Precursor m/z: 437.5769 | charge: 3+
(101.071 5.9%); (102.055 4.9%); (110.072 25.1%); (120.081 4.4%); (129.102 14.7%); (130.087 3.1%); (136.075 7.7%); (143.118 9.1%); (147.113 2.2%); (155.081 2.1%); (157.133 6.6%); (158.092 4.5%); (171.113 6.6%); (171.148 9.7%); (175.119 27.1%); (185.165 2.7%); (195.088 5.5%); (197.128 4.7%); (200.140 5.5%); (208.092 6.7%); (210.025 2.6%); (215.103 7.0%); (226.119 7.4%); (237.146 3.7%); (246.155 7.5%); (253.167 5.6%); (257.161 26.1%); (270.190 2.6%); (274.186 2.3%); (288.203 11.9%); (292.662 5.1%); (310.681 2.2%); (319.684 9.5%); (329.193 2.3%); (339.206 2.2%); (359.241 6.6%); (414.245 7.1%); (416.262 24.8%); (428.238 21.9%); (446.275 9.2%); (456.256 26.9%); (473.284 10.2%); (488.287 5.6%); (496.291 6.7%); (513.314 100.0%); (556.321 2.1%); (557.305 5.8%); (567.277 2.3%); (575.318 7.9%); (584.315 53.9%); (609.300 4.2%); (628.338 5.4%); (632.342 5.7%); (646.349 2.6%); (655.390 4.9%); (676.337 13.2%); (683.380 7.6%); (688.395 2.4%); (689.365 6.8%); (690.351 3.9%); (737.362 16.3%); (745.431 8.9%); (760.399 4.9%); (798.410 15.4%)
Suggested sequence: LRADQVDPGAIR
Assignment confidence: near certain, 99%
Formula: C55H95N19O18; Precursor mass error: -1.0 ppm; Explained intensity: 59%; Bond coverage: 9 of 11; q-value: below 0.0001; Protein: L-cysteine:1D-myo-inositol 2-amino-2-deoxy-alpha-D-glucopyranoside ligase (mshC, A0A9R0NZE4); Protein positions: 303-314; Neutral mass: 1309.709 Da
Assigned peaks: y1 at 175.12; y2 at 288.20; y3 at 359.24; y4 at 416.26; y5 at 513.31; y5^2 at 257.16; y6 at 628.34; y8^2 at 428.24; b2 at 270.19; b4 at 456.26; b5 at 584.32; b5^2 at 292.66; b6 at 683.38; b7 at 798.41; y1-NH3 at 158.09; y5-NH3 at 496.29; b2-NH3 at 253.17; a5 at 556.32; a6 at 655.39; PG internal at 155.08; VD internal at 215.10; PGA internal at 226.12; imm Q at 101.07

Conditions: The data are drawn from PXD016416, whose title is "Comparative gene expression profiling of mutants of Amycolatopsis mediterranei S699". Sample organism: Amycolatopsis mediterranei S699. Sample conditions: material: cells. The digesting enzyme was trypsin. For these measurements the instrument was Q Exactive.